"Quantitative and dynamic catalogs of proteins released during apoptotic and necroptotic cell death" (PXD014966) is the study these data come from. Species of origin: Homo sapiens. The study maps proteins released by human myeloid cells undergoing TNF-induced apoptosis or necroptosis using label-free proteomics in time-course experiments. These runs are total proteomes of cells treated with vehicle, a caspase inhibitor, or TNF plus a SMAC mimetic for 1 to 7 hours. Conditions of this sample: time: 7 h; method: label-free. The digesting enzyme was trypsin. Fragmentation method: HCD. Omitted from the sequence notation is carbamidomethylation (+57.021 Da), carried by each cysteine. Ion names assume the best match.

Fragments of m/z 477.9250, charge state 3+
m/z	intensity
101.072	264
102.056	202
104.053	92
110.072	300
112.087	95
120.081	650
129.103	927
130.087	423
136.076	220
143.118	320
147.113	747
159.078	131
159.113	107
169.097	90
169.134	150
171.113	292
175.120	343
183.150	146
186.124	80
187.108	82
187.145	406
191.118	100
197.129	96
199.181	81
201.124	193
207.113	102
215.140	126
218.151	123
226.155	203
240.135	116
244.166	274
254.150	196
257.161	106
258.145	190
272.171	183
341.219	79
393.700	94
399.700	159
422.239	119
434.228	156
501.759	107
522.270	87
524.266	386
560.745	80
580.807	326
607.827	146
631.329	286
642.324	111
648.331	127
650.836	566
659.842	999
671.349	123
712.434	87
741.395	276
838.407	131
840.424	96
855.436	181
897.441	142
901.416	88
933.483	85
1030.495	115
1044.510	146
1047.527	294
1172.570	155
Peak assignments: 147.113 is y(1) +K | 422.239 is y(3) +FQ | 648.331 is y(5) +PE | 933.483 is y(7) +ER | 1047.527 is y(8) +N | 524.266 is y(8)^2 | 580.807 is y(9)^2 +I | 631.329 is y(10)^2 +T | 659.842 is y(11)^2 +G | 171.113 is b(2) +LG | 129.103 is y(1)-18 | 130.087 is y(1)-17 | 257.161 is y(2)-18 | 258.145 is y(2)-17 | 1030.495 is y(8)-17 | 650.836 is y(11)-18^2 | 254.150 is b(3)-18 | 143.118 is a(2) | 244.166 is a(3) | 159.078 is int GT | 187.145 is int TI-28 | 197.129 is int TI-18 | 215.140 is int TI | 101.072 is immonium Q | 102.056 is immonium E | 112.087 is immonium R-17 | 120.081 is immonium F
Hits:
- LGTINERPEFQK - 0.99
Mods: none | Error: +1.0 ppm | Explained intensity: 63% | Cleavages seen: 8 of 11 | Species: Homo sapiens | Stretches of unproven order: E6-R7, P8-E9, F10-Q11